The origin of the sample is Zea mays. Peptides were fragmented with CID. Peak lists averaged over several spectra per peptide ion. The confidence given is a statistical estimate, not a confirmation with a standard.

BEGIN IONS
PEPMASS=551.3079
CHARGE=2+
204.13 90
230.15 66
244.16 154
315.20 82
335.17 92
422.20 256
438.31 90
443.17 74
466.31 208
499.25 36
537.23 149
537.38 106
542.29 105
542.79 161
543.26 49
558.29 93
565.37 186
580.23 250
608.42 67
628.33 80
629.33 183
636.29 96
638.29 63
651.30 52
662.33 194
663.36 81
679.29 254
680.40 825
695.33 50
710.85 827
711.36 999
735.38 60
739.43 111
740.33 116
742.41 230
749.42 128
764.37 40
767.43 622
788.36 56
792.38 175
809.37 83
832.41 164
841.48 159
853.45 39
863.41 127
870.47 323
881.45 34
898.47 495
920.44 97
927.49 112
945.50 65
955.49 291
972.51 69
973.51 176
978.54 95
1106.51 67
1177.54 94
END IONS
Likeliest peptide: RLPVVDSMGK (confidence 0.99)
Elemental formula: C47H84N14O14S; Calculated mass: 1100.6012 Da; Intensity explained: 48%; Bond coverage: 8 of 9; Residues the ladder does not order: P3-V4
Annotation:
ion	m/z
y2	204.13
y3	335.17
y4	422.20
a4	438.31
b4	466.31
y5	537.23
a5	537.38
p-H2O^2	542.29
p-NH3^2	542.79
b5	565.37
y6	636.29
b6-NH3	663.36
b6	680.40
a7	739.43
b7-H2O	749.42
b7	767.43
y8	832.41
a8	870.47
b8-NH3	881.45
b8	898.47
y9-H2O	927.49
y9	945.50
b9	955.49